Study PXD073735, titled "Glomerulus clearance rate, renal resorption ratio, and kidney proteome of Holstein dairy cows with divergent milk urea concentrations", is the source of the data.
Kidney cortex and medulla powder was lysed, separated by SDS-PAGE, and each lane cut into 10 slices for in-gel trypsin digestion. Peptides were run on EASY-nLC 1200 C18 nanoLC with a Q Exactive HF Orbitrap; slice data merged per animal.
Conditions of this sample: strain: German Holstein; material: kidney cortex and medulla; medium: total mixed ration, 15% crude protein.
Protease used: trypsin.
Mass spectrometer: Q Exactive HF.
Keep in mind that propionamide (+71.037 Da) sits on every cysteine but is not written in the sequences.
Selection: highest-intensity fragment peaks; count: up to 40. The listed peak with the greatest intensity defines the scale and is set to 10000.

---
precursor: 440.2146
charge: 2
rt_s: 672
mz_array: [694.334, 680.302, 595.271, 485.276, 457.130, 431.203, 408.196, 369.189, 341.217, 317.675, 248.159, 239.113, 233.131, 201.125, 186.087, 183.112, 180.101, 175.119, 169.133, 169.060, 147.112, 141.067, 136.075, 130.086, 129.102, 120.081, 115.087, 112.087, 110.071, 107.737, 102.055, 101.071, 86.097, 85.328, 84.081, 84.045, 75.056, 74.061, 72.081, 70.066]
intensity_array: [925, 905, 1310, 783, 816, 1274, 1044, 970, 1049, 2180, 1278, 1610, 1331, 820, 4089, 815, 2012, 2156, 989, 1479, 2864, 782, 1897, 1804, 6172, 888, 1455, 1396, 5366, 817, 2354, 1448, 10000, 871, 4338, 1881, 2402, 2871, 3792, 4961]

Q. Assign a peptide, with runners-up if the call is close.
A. GQVSEMTK
Conf.: 0.98

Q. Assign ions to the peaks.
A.
129.102,y1-H2O
84.081,K-NH3 immonium
186.087,b2
72.081,V immonium
74.061,T immonium
147.112,y1
102.055,E immonium
84.045,E-H2O immonium
130.086,y1-NH3
169.060,b2-NH3
101.071,Q immonium
595.271,y5
248.159,y2
431.203,prec-H2O++
694.334,y6

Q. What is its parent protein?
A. Tax1-binding protein 1 homolog (TAX1BP1, Q2KJE0), residues 522 to 529.

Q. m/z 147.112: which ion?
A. m/z 147.112, ion y1, the last residue (K), charge 1+.